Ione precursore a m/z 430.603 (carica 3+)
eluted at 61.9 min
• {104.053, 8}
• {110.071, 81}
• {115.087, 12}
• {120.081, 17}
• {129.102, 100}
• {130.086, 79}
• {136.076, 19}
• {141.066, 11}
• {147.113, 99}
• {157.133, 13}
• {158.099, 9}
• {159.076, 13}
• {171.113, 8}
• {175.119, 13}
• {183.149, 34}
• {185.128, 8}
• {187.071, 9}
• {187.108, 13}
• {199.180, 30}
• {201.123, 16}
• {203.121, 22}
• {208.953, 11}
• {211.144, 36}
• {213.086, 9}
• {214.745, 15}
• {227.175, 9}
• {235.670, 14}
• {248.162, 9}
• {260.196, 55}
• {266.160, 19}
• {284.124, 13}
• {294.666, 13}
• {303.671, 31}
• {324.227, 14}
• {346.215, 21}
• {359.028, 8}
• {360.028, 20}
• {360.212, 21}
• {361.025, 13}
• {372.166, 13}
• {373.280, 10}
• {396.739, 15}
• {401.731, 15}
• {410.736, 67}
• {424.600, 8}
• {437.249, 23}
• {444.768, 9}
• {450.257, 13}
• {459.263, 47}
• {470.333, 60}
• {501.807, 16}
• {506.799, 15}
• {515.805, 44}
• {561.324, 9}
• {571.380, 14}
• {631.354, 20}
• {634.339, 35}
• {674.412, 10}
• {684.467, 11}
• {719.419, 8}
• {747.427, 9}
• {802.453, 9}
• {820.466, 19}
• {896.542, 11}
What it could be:
1. HKKPDLTPLLK, 0.50
2. HKKPDLTPLIK, 0.50
Observed mass: 1288.787 Da
Assignments, assuming the first:
m/z 147.113: y1
m/z 260.196: y2
m/z 373.280: y3
m/z 470.333: y4
m/z 235.670: y4^2
m/z 571.380: y5
m/z 684.467: y6
m/z 896.542: y8
m/z 266.160: b2
m/z 303.671: b5^2
m/z 719.419: b6
m/z 360.212: b6^2
m/z 820.466: b7
m/z 410.736: b7^2
m/z 459.263: b8^2
m/z 515.805: b9^2
m/z 129.102: y1-18
m/z 130.086: y1-17
m/z 294.666: b5-18^2
m/z 802.453: b7-18
m/z 401.731: b7-18^2
m/z 450.257: b8-18^2
m/z 506.799: b9-18^2
m/z 424.600: precursor-18^3
m/z 183.149: int(PL-28)
m/z 199.180: int(LL-28)
m/z 211.144: int(PL)
m/z 213.086: int(PD)
m/z 227.175: int(LL)
m/z 324.227: int(PLL)
m/z 110.071: Imm-H

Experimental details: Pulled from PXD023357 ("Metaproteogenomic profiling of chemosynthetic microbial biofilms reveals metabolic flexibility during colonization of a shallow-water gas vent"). The proteins had been digested by trypsin.